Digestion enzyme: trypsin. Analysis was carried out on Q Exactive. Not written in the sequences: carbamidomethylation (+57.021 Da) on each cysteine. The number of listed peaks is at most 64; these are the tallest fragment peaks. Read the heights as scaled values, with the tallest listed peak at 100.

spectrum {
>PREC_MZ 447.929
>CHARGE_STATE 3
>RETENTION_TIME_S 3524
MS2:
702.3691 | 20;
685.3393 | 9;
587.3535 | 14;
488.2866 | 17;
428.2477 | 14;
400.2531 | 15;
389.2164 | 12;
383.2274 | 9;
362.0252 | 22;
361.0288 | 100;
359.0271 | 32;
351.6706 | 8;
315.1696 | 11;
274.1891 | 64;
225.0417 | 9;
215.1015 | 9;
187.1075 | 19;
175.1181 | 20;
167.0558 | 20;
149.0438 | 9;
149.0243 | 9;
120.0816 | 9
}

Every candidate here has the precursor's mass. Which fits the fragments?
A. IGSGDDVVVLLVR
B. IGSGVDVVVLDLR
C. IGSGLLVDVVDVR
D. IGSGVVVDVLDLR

C. Matching b and y ions: 3 for A, 2 for B, 8 for C and 2 for D.

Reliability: 0.99
Ion assignments: 274.1891 -> y2, 175.1181 -> y1, 702.3691 -> y6, 187.1075 -> internal VD-CO, 488.2866 -> y4, 587.3535 -> y5, 428.2477 -> b5, 389.2164 -> y3, 315.1696 -> b4, 215.1015 -> internal VD, 685.3393 -> y6-NH3